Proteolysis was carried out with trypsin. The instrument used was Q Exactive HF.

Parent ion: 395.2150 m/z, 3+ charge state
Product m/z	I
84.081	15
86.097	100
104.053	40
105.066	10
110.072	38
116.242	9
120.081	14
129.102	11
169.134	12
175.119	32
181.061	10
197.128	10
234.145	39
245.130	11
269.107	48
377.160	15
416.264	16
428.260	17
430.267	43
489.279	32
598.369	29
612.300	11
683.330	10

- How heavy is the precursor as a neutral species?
  It is 1182.623 Da, since (m/z − 1.00728) × 3 gives that value.

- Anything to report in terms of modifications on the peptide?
  The answer is no.

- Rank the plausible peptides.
  MHPFVAAPVSK
ID confidence: very high

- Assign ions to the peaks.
  84.081,Imm-K-NH3
104.053,Imm-M
110.072,Imm-H
120.081,Imm-F
129.102,y(1)-H2O
169.134,int(PV-CO)
197.128,int(PV)
234.145,y(2)
245.130,int(PF)
269.107,b(2)
430.267,y(4)
612.300,b(5)
683.330,b(6)

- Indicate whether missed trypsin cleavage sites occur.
  Missed cleavages: none.

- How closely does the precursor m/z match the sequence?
  From the calculated m/z, 395.2146, an error of +1.0 ppm follows.